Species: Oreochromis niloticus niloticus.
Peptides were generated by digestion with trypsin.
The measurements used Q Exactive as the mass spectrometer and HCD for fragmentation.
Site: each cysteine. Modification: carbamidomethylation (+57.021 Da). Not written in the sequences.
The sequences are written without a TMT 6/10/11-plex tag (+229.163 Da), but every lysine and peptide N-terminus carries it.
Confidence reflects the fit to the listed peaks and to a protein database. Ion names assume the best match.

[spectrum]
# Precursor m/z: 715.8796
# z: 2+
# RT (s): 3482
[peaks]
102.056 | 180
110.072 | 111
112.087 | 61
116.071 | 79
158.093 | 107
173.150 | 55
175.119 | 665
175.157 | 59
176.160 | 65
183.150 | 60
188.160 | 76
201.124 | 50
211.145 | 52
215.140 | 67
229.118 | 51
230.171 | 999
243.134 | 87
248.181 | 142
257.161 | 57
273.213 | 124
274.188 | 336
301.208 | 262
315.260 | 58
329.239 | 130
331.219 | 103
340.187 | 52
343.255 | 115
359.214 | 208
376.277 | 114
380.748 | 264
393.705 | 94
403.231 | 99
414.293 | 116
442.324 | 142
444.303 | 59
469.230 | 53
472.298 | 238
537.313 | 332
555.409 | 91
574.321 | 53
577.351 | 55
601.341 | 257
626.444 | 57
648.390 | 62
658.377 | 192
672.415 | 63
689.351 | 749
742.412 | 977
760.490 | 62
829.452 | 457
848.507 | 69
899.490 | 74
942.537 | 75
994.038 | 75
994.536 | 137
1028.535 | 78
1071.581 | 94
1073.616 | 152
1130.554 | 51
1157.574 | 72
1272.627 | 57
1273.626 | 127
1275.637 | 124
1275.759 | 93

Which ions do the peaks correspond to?
ion	m/z
y1	175.119
y2	274.188
y3	403.231
y6	742.412
y9	1130.554
b1	301.208
b2	414.293
b3	574.321
b4	689.351
b6	899.490
b7	1028.535
b8	1157.574
y1-NH3	158.093
y2-NH3	257.161
a1	273.213
int. PLE	340.187
int. PLEE	469.230
immonium E	102.056
immonium R-NH3	112.087
tag ion	230.171

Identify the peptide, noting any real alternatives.
ALCDPLEEVR [almost certain]

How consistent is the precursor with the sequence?
The m/z calculates to 715.8792, so the error is +0.6 ppm.